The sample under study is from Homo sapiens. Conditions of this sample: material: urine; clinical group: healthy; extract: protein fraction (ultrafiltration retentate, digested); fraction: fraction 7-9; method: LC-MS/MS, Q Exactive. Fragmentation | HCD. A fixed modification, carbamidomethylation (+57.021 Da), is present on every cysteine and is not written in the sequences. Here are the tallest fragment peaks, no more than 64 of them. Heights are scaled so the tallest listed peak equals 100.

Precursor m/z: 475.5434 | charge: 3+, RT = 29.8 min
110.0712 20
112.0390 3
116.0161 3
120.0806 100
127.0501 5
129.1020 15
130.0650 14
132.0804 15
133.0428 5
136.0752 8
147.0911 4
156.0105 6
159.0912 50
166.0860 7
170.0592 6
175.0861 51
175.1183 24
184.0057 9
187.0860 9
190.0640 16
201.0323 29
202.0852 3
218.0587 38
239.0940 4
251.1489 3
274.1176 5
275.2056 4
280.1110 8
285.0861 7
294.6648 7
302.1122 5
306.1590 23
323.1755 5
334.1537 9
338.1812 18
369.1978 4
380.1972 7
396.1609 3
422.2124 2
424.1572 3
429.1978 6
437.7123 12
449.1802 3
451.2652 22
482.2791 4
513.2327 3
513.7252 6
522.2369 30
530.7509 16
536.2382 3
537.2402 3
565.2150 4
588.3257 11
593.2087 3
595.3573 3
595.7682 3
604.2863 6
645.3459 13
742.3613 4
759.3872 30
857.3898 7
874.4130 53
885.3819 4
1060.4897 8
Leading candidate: GCFWDNGHLYR (prob. 99%)
Molecular formula: C64H85N19O17S | Calculated monoisotopic mass: 1423.6092 Da | Matched intensity: 70% | Bond coverage: 9 of 10
Interpreted peaks: 110.0712 (imm. H), 120.0806 (imm. F), 133.0428 (imm. C(cam)), 136.0752 (imm. Y), 159.0912 (imm. W), 175.1183 (y1), 190.0640 (a2), 218.0587 (b2), 251.1489 (int(HL)), 274.1176 (int(WD-CO)), 294.6648 (y4^2), 302.1122 (int(WD)), 306.1590 (int(FW-CO)), 323.1755 (y5^2), 334.1537 (int(FW)), 338.1812 (y2), 380.1972 (y6^2), 422.2124 (int(NGHL)), 424.1572 (int(DNGH)), 429.1978 (y7-NH3^2), 437.7123 (y7^2), 449.1802 (int(FWD)), 451.2652 (y3), 522.2369 (y8-NH3^2), 530.7509 (y8^2), 588.3257 (y4), 595.7682 (y9-NH3^2), 604.2863 (y9^2), 645.3459 (y5), 742.3613 (y6-NH3), 759.3872 (y6), 857.3898 (y7-NH3), 874.4130 (y7), 1060.4897 (y8)